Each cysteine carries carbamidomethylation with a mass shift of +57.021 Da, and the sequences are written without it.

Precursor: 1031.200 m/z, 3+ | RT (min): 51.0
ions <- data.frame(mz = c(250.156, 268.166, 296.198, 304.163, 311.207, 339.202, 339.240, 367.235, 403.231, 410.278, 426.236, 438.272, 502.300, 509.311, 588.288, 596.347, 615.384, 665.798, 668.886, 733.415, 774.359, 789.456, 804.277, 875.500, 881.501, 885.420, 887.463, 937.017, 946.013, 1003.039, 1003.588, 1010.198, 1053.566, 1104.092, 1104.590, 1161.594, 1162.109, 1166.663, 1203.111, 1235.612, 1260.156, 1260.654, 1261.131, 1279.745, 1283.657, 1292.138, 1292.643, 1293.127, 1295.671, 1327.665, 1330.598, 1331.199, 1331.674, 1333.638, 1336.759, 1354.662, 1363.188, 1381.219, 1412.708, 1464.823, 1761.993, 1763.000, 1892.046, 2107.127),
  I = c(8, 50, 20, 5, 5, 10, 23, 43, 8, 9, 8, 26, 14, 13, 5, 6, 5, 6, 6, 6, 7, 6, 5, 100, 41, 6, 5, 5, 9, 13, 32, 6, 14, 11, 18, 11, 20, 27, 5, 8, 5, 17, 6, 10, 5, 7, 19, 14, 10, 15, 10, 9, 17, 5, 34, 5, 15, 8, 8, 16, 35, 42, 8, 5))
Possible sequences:
* APVVAANM(ox)DTTNEPSLQGLYKPYIVVER | 0.99
Explained intensity: 80% | Neutral mass: 3090.578 Da | Residues the ladder does not order: A1-V3, N7-M8, P14-S15, P22-Y23, E27-R28
Fragment annotation: 250.156: b3-H2O+; 268.166: b3+; 296.198: internal PVV; 304.163: y2+; 339.240: a4+; 367.235: b4+; 403.231: y3+; 410.278: a5+; 426.236: internal PSLQ; 438.272: b5+; 502.300: y4+; 509.311: b6+; 615.384: y5+; 668.886: y11++; 789.456: y13++; 875.500: y7+; 881.501: y15++; 885.420: b9+; 937.017: y16-H2O++; 946.013: y16++; 1003.039: y17++; 1003.588: y8+; 1053.566: y18++; 1104.092: y19++; 1104.590: y19++ 13C; 1161.594: y20++; 1166.663: y9+; 1279.745: y10+; 1292.138: y22++; 1292.643: y22++ 13C; 1295.671: y23-CH4SO++; 1327.665: y23++; 1330.598: b13+; 1336.759: y11+; 1354.662: y24-NH3++; 1363.188: y24++; 1412.708: y25++; 1464.823: y12+; 1761.993: y15+; 1763.000: y15+ 13C

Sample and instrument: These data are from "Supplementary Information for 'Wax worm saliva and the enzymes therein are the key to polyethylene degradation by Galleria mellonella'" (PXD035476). In terms of species, the sample is from Galleria mellonella. The study asks whether wax worm (Galleria mellonella larva) saliva and its enzymes oxidize and depolymerize polyethylene. Saliva proteins were profiled by shotgun proteomics, and fractions from size exclusion and ion exchange chromatography were analysed to narrow down candidate oxidases. Protein digestion was performed with trypsin. Instrument of acquisition: Q Exactive HF.